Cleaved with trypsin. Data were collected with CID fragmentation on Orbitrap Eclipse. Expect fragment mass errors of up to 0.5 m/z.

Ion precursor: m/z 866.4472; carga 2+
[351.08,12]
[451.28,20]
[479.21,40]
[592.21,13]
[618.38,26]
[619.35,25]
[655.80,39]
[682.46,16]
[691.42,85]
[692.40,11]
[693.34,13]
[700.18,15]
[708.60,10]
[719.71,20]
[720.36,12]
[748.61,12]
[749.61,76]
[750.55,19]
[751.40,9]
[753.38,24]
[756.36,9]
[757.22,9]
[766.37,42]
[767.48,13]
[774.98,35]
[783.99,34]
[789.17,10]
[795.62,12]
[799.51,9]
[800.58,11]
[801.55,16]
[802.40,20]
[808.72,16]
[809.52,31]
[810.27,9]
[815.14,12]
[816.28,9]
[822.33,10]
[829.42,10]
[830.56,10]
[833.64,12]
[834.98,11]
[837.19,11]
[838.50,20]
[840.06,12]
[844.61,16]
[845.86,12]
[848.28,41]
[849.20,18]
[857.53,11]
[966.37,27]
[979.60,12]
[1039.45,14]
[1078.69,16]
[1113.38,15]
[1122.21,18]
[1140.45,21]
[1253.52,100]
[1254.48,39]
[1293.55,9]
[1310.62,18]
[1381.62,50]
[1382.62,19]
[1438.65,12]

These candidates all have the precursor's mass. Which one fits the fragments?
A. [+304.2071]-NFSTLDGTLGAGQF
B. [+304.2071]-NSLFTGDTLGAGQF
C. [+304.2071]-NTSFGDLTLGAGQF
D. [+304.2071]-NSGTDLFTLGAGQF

(B)
The b and y ions that match come to 11 for A, 15 for B, 10 for C and 11 for D.

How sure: firm, 99%
Fragment ions:
351.08 y3
479.21 y5
592.21 y6
619.35 b3
693.34 y7
766.37 b4
767.48 b4 13C
848.28 y9-17
849.20 y9-17 13C
857.53 precursor-18^2
966.37 y10
1039.45 b7
1113.38 y11
1140.45 b8
1253.52 b9
1254.48 b9 13C
1293.55 b10-17
1310.62 b10
1381.62 b11
1382.62 b11 13C
1438.65 b12